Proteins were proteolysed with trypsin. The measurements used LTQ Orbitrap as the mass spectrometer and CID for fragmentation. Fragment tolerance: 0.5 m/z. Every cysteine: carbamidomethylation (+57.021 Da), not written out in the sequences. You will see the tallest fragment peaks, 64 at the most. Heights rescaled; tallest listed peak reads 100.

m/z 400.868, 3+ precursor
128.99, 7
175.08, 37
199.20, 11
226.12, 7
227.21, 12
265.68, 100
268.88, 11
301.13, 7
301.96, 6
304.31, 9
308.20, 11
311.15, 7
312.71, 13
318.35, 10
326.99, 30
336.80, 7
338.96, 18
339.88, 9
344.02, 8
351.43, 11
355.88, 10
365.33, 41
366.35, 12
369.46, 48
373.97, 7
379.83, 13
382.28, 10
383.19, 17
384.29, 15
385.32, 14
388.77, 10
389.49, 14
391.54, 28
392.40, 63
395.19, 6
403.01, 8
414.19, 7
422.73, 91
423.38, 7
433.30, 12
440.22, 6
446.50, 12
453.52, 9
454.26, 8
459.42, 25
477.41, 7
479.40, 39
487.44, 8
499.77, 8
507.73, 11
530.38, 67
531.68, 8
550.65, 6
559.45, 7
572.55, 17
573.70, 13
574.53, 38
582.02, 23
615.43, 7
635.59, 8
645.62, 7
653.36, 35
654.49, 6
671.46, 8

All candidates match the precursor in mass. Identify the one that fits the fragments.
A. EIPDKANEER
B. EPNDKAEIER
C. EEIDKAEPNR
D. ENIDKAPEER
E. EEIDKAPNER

The answer is D.

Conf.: firm, 99%
Fragment annotation: y1+ (175.08), b2-H2O+ (226.12), b2-NH3+ (227.21), y4++ (265.68), y2+ (304.31), y6++ (365.33), y7++ (422.73), y3+ (433.30), b4-H2O+ (454.26), y8++ (479.40), y4+ (530.38), b6+ (671.46)